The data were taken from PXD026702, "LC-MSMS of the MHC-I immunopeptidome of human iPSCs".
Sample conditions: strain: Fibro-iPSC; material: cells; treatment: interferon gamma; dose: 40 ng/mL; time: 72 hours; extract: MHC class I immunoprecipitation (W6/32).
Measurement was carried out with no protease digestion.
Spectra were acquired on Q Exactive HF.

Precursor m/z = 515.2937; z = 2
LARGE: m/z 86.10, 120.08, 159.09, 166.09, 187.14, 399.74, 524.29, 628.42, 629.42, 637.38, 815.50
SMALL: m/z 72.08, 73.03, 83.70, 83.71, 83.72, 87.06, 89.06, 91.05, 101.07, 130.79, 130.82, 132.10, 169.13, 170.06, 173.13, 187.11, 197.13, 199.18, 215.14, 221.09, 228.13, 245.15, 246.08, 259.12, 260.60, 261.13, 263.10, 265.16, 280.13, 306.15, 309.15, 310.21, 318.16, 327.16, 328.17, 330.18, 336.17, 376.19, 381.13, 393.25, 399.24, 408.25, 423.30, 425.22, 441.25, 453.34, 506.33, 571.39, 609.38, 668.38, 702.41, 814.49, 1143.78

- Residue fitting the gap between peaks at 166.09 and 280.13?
  Observed 114.04, residue mass 114.04, matched to asparagine (N).

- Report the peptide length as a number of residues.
  A total of 9 residues.

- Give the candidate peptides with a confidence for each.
  MPVPVILNF
ID confidence: very high, 99%

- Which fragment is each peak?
  72.08 imm. V, 86.10 imm. L/I, 87.06 imm. N, 120.08 imm. F, 166.09 y1, 263.10 y2-NH3, 280.13 y2, 310.21 internal-PVI, 328.17 b3, 376.19 y3-NH3, 393.25 internal-PVPV, 423.30 internal-PVIL, 425.22 b4, 506.33 internal-PVPVI, 524.29 b5, 609.38 a6, 637.38 b6, 702.41 y6

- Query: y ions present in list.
  y1, y2 and y6.

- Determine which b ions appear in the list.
  b3, b4, b5 and b6.

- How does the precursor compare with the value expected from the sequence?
  Using the theoretical m/z of 515.2937, one obtains an error of 0.0 ppm.